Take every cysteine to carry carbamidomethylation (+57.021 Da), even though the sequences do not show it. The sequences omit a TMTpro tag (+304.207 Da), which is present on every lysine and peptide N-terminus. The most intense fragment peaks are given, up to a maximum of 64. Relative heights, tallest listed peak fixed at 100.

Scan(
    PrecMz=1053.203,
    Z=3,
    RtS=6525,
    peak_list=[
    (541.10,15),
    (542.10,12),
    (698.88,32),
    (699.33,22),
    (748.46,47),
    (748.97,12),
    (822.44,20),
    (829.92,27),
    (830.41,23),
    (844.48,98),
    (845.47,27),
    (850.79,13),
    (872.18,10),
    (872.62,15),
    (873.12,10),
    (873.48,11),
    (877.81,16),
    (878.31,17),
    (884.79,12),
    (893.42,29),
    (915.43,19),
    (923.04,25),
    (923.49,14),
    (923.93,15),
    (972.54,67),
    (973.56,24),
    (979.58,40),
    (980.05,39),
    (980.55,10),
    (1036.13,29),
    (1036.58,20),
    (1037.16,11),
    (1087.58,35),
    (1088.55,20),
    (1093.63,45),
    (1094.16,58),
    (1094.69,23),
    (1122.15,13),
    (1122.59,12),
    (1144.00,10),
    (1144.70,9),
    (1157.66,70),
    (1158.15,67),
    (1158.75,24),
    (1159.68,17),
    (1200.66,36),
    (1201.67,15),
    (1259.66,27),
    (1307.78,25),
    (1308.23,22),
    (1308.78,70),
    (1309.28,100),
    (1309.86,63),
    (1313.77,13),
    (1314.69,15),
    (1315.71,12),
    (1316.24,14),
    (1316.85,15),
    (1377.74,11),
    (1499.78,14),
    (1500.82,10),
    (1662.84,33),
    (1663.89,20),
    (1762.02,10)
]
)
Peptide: CEVEAPGLVHVYWLLDGAPVQDTER
Certainty: 99%
Other candidates: none in contention
Share of listed intensity explained: 50% | Bond coverage: 12 of 24 | Protein: Inactive tyrosine-protein kinase 7 (PTK7, F7G3Z5) | Protein positions: 61-85 | Organism: Macaca mulatta | Order taken from the database: C1-E4, P6-V9, P19-R25
Fragment ions: b10 2+ at 698.88 | b11 2+ at 748.46 | b4 at 822.44 | b12 2+ at 829.92 | y7 at 844.48 | y7 iso1 at 845.47 | y15-H2O 2+ at 872.62 | b5 at 893.42 | y8 at 915.43 | b13 2+ at 923.04 | y9 at 972.54 | y9 iso1 at 973.56 | b14 2+ at 979.58 | b15 2+ at 1036.13 | y10 at 1087.58 | y10 iso1 at 1088.55 | b16 2+ at 1093.63 | b17 2+ at 1122.15 | b18 2+ at 1157.66 | y11 at 1200.66 | y11 iso1 at 1201.67 | b9 at 1259.66 | y12 at 1313.77 | y13 at 1499.78 | y13 iso1 at 1500.82 | y14 at 1662.84 | y14 iso1 at 1663.89 | y15 at 1762.02

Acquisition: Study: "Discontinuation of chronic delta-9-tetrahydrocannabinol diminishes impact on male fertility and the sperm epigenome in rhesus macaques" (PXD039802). The sample comes from Macaca mulatta. The sample: run type: fraction series; material: seminal fluid; mixed conditions: pre-THC, moderate THC, heavy THC and post-discontinuation samples plus pooled reference. Enzyme: trypsin. For these measurements the instrument was Orbitrap Fusion. Fragments were measured at unit resolution, so match them within 0.5 m/z.